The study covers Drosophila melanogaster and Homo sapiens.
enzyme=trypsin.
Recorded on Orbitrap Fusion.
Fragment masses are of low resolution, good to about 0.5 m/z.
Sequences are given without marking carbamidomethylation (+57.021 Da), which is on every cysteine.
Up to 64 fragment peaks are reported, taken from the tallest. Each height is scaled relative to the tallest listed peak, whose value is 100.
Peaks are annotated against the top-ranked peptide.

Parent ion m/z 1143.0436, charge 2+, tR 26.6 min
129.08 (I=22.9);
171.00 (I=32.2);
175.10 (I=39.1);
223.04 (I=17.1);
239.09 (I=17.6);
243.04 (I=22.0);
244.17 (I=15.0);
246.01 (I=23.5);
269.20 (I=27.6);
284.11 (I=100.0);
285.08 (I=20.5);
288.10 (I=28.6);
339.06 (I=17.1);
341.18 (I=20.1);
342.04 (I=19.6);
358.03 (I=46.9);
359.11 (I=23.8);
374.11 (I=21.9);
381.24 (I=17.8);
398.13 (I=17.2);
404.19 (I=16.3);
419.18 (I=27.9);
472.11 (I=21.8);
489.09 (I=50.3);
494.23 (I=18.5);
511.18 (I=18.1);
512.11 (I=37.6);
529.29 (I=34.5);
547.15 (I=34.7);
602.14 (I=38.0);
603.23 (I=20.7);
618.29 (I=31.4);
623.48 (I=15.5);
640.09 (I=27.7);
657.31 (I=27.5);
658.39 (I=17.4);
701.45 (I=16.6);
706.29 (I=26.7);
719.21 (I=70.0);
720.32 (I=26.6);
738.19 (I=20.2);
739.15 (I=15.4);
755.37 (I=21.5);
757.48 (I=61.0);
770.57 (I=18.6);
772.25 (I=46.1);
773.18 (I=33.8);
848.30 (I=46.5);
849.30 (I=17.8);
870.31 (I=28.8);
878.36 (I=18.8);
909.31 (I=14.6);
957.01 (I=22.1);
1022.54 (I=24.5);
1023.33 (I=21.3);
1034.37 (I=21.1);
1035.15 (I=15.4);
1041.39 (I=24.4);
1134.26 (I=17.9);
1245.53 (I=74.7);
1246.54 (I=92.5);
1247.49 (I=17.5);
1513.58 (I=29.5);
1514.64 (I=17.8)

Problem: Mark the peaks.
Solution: 175.10 = y1 +R; 288.10 = y2 +I; 419.18 = y3 +M; 547.15 = y4 +Q; 618.29 = y5 +A; 719.21 = y6 +T; 848.30 = y7 +E; 1034.37 = y8 +W; 1245.53 = y10 +PN; 623.48 = y10++; 1513.58 = y13 +PGN; 757.48 = y13++; 171.00 = b2 +VA; 284.11 = b3 +L; 529.29 = b5 +MN; 657.31 = b6 +Q; 772.25 = b7 +D; 398.13 = b4-NH3; 511.18 = b5-H2O; 512.11 = b5-NH3; 755.37 = b7-NH3; 909.31 = b9-NH3; 1134.26 = p-H2O++; 720.32 = y6 isotope; 849.30 = y7 isotope; 1514.64 = y13 isotope

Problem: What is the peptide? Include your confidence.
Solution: VALMNQDPGNPNWETAQMIR
Assignment confidence: 0.99
Next best: none in contention

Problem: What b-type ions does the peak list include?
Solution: b2, b3, b5, b6 and b7.

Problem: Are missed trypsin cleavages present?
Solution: No.